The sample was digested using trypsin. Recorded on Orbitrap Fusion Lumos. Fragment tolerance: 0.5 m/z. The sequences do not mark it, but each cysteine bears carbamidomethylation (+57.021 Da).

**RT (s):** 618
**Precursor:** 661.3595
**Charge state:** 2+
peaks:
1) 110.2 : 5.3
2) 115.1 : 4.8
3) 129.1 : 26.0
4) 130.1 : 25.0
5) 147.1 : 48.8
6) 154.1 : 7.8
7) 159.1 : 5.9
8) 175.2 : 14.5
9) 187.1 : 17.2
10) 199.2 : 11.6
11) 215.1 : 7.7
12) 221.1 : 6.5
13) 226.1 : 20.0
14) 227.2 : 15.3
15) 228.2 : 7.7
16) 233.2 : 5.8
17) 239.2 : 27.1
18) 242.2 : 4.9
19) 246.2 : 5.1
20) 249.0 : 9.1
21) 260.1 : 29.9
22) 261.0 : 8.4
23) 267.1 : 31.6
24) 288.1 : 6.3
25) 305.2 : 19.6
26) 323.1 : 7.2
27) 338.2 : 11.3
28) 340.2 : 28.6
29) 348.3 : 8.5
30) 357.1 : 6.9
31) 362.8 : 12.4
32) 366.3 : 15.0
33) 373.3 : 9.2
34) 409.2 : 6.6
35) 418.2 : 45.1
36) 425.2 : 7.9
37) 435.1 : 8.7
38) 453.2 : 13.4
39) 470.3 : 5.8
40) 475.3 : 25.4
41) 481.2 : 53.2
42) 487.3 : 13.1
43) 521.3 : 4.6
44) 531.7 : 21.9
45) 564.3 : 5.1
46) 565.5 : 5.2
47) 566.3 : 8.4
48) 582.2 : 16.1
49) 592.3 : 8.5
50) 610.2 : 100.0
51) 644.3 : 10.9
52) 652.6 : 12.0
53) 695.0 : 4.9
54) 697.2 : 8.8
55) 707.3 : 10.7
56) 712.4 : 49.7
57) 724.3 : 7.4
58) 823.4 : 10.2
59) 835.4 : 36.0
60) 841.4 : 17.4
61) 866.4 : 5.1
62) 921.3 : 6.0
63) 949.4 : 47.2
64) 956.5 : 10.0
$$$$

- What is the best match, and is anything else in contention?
  (ac)-SPQDTQHLLLK - 95%

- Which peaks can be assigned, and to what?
  - y1, 147.1
- b8, 949.4
- y2, 260.1
- y1-H2O, 129.1
- b8++ or y8-H2O++, 475.3
- b9++, 531.7
- b4-NH3, 453.2
- prec-H2O++, 652.6
- a2, 199.2
- b3-NH3, 338.2
- y3, 373.3
- y2-H2O, 242.2